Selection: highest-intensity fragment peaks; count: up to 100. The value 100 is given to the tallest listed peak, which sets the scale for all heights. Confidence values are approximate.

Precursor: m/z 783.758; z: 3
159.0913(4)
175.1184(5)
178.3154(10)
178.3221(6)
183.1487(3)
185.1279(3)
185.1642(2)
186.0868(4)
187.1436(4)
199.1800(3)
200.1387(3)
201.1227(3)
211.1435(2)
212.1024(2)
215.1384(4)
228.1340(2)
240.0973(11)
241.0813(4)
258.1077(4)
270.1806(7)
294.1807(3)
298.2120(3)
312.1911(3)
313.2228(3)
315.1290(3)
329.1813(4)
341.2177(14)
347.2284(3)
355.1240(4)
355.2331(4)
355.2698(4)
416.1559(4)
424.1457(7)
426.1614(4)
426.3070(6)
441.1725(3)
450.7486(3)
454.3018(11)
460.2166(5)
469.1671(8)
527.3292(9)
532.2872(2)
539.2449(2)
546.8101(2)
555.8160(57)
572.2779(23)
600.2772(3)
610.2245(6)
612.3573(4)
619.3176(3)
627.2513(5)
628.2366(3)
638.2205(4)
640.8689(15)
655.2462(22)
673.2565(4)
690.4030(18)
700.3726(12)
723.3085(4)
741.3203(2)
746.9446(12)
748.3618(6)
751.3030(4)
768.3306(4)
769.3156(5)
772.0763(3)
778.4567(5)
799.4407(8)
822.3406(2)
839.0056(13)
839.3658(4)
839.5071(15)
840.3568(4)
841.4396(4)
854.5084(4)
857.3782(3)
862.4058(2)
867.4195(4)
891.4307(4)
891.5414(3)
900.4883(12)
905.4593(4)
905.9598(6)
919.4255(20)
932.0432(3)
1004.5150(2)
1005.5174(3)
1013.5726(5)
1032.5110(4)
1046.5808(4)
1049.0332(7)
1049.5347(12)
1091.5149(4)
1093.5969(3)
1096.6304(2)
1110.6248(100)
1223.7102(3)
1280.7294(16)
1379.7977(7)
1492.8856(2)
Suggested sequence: EQDNWLAIVGIPLTVKPGNER
Match probability: 99%
Also possible: none close
Modified residues: none
Elemental formula: C105H169N29O32
Theoretical neutral mass: 2348.2488 Da
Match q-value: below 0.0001
Measured neutral mass: 2348.252 Da
Residues whose order the peaks leave open: E1-Q2, D3-N4, L6-A7, P17-E20
Annotated peaks:
175.1184,y1
572.2779,y5
700.3726,y6
799.4407,y7
900.4883,y8
450.7486,y8 2+
1013.5726,y9
1110.6248,y10
555.8160,y10 2+
1223.7102,y11
612.3573,y11 2+
1280.7294,y12
640.8689,y12 2+
1379.7977,y13
690.4030,y13 2+
1492.8856,y14
746.9446,y14 2+
839.0056,y16 2+
932.0432,y17 2+
1046.5808,y19 2+
258.1077,b2
673.2565,b5
857.3782,b7
1093.5969,y10-NH3
546.8101,y10-H2O 2+
240.0973,b2-H2O
241.0813,b2-NH3
355.1240,b3-H2O
469.1671,b4-H2O
655.2462,b5-H2O
768.3306,b6-H2O
769.3156,b6-NH3
839.3658,b7-H2O
840.3568,b7-NH3
183.1487,internal IP-CO
185.1279,internal LA
187.1436,internal LT-CO
201.1227,internal TV
211.1435,internal IP
215.1384,internal LT
270.1806,internal IVG
294.1807,internal PLT-H2O
298.2120,internal LAI
312.1911,internal PLT
341.2177,internal AIVG
416.1559,internal DNW
159.0913,Imm-W
839.5071,y16 2+ isotope

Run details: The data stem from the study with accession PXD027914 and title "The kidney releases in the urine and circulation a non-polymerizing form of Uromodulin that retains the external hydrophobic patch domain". The sample: organism: Homo sapiens; method: Orbitrap Fusion Lumos, trypsin digest, EThcD. Peptides were generated by digestion with trypsin. The technique used to fragment the peptides was HCD.